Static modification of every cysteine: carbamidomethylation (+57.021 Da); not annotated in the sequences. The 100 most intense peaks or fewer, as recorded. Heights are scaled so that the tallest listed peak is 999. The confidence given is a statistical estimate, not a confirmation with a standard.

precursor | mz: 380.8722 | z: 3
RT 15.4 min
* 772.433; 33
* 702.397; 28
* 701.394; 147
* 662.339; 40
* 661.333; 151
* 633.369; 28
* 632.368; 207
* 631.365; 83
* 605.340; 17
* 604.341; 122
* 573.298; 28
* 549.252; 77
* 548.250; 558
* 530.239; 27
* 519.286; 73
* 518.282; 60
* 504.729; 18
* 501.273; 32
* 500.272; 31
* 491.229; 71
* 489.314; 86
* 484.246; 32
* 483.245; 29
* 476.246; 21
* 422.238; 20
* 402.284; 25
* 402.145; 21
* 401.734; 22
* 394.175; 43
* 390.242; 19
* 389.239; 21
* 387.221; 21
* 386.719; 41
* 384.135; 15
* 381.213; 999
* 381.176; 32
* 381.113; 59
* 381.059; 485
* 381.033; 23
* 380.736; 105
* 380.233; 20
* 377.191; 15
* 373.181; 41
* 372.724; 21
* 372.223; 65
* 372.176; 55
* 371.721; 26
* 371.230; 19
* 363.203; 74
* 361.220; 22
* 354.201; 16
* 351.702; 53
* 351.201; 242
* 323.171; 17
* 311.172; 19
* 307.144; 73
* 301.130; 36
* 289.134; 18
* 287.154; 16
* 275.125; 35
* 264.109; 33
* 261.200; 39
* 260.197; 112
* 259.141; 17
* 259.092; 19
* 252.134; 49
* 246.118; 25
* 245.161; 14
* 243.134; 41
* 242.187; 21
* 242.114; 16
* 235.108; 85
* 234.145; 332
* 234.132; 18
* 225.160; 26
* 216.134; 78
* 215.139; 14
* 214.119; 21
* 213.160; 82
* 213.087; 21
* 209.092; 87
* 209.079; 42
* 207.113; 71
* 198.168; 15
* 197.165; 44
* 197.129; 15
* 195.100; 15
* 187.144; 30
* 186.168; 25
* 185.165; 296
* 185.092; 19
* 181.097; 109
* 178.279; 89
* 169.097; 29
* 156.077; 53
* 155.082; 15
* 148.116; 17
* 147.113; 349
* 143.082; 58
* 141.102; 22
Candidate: EPAAAPDSVRK
Conf.: 0.99
Modifications: none
Chemical formula: C48H81N15O17
Calculated mass: 1139.5935 Da
Precursor mass error: +1.1 ppm
Matched intensity: 18%
Cleavages seen: 7 of 10
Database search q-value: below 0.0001
Explained peaks: 147.113 (y(1)), 148.116 (y(1) isotope), 209.092 (b(2)-H2O), 214.119 (int. AAA), 245.161 (y(4)++), 311.172 (int. PAAA), 351.201 (y(6)++), 351.702 (y(6)++ isotope), 386.719 (y(7)++), 387.221 (y(7)++ isotope), 402.284 (y(3)), 422.238 (y(8)++), 489.314 (y(4)), 604.341 (y(5)), 605.340 (y(5) isotope), 701.394 (y(6)), 702.397 (y(6) isotope), 772.433 (y(7))
Probably co-isolated: VLGPSCK, charge 2, m/z 380.70; its peaks: 213.160 (b(2)), 307.144 (y(2)), 394.175 (y(3)), 491.229 (y(4)), 548.250 (y(5)), 661.333 (y(6))

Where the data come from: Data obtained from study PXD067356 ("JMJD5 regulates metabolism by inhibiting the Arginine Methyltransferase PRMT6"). The study's record names Homo sapiens and Mus musculus. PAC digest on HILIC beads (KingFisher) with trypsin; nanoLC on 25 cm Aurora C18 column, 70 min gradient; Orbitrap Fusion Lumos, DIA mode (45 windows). The sample: genotype: JMJD5 wild type. Protein cleavage by trypsin. The instrument in this experiment was Orbitrap Fusion Lumos; ions were fragmented by HCD.